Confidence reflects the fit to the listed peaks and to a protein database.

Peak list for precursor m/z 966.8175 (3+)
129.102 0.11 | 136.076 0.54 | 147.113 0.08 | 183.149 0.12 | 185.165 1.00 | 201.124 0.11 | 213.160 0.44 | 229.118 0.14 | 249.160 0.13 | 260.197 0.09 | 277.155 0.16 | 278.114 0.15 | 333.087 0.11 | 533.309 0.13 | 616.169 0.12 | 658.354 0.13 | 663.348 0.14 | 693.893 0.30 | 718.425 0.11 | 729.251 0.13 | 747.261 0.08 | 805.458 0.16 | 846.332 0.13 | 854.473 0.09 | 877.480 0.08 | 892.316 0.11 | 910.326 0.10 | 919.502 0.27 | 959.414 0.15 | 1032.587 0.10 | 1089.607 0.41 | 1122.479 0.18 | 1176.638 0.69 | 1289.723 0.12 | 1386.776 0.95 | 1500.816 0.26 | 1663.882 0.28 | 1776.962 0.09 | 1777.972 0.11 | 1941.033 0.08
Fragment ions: y1 147.113; y2 260.197; y4 533.309; y5 718.425; y6 805.458; y7 919.502; y8 1032.587; y9 1089.607; y10 1176.638; y11 1289.723; y12 1386.776; y12 2+ 693.893; y13 1500.816; y14 1663.882; y15 1776.962; b2 213.160; b8 846.332; b9 959.414; b10 1122.479; y1-H2O 129.102; a2 185.165; internal LS 201.124; internal VE 229.118; internal LY-CO 249.160; internal LY 277.155; internal YN 278.114; internal DGC(cam) 333.087; Imm-Y 136.076; y15 13C 1777.972
Ranking:
1. IVEGDDGC(cam)LYIYNPLSGLNSK(cam)SWLK, 90%
Mods: carbamidomethylation on C8 and carbamidomethylation on K21
Molecular formula: C130H200N32O41S
Monoisotopic mass: 2897.4269 Da
Observed mass: 2897.431 Da
Order taken from the database: I1-V2, E3-C8, S22-W23

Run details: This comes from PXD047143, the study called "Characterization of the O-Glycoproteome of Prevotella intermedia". Species of origin: Prevotella intermedia ATCC 25611 = DSM 20706. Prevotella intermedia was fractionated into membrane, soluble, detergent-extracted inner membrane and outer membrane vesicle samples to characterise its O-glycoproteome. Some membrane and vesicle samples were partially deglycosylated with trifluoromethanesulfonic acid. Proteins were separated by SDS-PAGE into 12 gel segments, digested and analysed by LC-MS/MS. The proteins were cleaved with trypsin. The instrument used was Orbitrap Fusion Lumos.